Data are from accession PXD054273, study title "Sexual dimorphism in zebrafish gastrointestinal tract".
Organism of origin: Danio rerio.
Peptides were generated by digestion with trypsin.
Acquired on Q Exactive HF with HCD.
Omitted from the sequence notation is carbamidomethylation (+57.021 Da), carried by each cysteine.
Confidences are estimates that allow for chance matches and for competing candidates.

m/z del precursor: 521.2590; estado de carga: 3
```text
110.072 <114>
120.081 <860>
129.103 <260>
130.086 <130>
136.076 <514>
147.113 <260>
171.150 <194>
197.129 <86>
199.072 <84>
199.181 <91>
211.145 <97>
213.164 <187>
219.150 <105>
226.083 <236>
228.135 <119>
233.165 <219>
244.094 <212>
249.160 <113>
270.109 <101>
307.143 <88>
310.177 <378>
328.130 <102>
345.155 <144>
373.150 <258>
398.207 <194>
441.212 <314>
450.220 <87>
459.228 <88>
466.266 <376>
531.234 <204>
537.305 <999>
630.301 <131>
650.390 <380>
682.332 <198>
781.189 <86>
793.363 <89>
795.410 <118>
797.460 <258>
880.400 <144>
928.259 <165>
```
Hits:
1) LPDGVSISYVSHCK 0.99
Modifications: only the fixed ones
Molecular formula: C68H108N18O22S
Monoisotopic mass: 1560.7606 Da
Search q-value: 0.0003
Observed mass: 1560.755 Da
Stretches of unproven order: L1-P2, D3-I7, S11-H12
Identified fragments: 110.072: imm. H | 129.103: y1-H2O | 130.086: y1-NH3 | 136.076: imm. Y | 147.113: y1 | 211.145: b2 | 270.109: internal PDG | 307.143: y2 | 531.234: y4 | 630.301: y5 | 793.363: y6 | 880.400: y7
Probably co-isolated: ENFIAGVYK (2+, m/z 520.77): 244.094: b2 | 310.177: y2 | 466.266: y4 | 537.305: y5 | 650.390: y6 | 797.460: y7